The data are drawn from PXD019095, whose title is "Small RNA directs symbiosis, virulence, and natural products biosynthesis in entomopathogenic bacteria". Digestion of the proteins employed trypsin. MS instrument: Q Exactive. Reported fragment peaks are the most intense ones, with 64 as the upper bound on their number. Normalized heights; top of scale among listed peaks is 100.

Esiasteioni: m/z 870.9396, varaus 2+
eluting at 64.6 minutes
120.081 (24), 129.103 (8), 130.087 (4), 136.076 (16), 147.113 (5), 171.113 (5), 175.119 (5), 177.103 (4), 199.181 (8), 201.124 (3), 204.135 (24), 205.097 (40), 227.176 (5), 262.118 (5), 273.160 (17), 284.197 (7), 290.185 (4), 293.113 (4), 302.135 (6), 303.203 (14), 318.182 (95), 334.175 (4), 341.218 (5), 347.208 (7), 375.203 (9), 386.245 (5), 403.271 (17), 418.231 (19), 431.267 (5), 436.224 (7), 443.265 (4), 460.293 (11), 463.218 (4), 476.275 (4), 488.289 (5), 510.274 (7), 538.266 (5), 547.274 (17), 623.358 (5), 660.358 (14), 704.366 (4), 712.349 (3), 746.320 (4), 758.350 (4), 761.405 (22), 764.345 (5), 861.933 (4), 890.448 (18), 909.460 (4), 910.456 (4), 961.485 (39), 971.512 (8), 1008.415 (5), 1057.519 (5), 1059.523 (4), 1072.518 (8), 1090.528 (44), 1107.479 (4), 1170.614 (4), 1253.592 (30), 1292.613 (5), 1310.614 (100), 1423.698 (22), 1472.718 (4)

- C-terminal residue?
  Lysine (K)

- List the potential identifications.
  FGLLGYEAETLEDVGK [99%]

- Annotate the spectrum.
  120.081 = imm(F) | 129.103 = y1-H2O | 130.087 = y1-NH3 | 136.076 = imm(Y) | 147.113 = y1 | 171.113 = internal-GL | 177.103 = a2 | 199.181 = internal-LL-CO | 204.135 = y2 | 205.097 = b2 | 227.176 = internal-LL | 284.197 = internal-GLL | 290.185 = a3 | 293.113 = internal-YE | 302.135 = internal-AET | 303.203 = y3 | 318.182 = b3 | 334.175 = internal-LGY | 341.218 = internal-GLLG | 403.271 = a4 | 418.231 = y4 | 431.267 = b4 | 460.293 = a5 | 463.218 = internal-LGYE | 488.289 = b5 | 547.274 = y5 | 660.358 = y6 | 712.349 = y13++ | 761.405 = y7 | 861.933 = p-H2O++ | 890.448 = y8 | 961.485 = y9 | 1072.518 = y10-H2O | 1090.528 = y10 | 1253.592 = y11 | 1292.613 = y12-H2O | 1310.614 = y12 | 1423.698 = y13

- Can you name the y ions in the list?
  y1, y2, y3, y4, y5, y6, y7, y8, y9, y10, y11, y12 and y13.